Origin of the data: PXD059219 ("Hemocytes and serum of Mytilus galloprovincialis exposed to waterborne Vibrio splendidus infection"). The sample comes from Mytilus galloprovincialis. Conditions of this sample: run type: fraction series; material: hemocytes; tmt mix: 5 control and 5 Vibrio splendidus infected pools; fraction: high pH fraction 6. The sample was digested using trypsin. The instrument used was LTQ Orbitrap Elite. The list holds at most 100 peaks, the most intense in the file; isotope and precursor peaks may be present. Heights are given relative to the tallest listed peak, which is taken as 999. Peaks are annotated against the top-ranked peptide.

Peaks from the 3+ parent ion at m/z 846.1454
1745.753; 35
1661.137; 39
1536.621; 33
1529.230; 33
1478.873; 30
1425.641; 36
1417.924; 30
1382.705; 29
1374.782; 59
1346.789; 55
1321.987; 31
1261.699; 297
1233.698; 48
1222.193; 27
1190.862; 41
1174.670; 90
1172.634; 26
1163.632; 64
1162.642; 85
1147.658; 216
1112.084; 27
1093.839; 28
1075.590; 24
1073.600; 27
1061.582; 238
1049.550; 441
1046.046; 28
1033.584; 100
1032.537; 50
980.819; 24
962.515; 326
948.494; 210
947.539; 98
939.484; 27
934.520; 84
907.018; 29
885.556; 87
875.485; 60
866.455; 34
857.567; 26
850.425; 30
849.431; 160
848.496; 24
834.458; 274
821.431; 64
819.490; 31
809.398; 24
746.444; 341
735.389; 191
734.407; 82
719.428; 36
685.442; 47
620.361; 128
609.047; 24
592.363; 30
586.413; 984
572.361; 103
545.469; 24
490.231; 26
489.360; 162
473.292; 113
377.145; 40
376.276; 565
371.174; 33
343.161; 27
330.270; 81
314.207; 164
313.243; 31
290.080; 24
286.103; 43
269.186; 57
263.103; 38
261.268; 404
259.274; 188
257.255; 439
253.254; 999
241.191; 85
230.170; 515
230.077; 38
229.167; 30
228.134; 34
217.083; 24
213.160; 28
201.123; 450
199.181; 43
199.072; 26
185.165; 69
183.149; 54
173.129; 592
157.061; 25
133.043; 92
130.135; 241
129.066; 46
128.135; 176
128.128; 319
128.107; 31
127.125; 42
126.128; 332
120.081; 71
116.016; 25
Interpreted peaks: 586.41 -> y3; 173.13 -> a2; 376.28 -> y1; 230.17 -> cleaved tag; 201.12 -> b2; 1049.55 -> y7; 746.44 -> y4; 126.13 -> tag reporter; 962.52 -> y6; 128.13 -> tag reporter; 1261.70 -> b9; 130.14 -> tag reporter; 1147.66 -> b8; 735.39 -> int. DK[TMT6plex]FD; 128.14 -> tag reporter; 314.21 -> b3; 489.36 -> y2; 620.36 -> int. DK[TMT6plex]F; 473.29 -> int. DK[TMT6plex]; 572.36 -> int. VDK[TMT6plex]; 133.04 -> imm C(cam); 885.56 -> b6; 1162.64 -> y8; 734.41 -> int. K[TMT6plex]FDN; 120.08 -> imm F; 185.17 -> int. IV-CO; 875.49 -> y5; 1374.78 -> b10; 1346.79 -> a10; 1233.70 -> a9; 685.44 -> int. IVDK[TMT6plex]; 127.13 -> tag reporter; 377.15 -> int. FDN; 230.08 -> int. DN; 263.10 -> int. FD; 719.43 -> int. VDK[TMT6plex]F; 228.13 -> int. NL; 371.17 -> int. C[Carbamidomethyl]PL; 213.16 -> int. IV; 343.16 -> int. DNL; 490.23 -> int. FDNL; 857.57 -> a6; 199.07 -> int. SE-H2O; 217.08 -> int. SE; 290.08 -> int. EC[Carbamidomethyl]
Possible sequences:
1) SLIVDK[TMT6plex]FDNLISSEC[Carbamidomethyl]PLK[TMT6plex]	very high
Chemical formula: C108[13C]8H192N24[15N]2O34S
Taxon: Mytilus galloprovincialis
Measured neutral mass: 2535.414 Da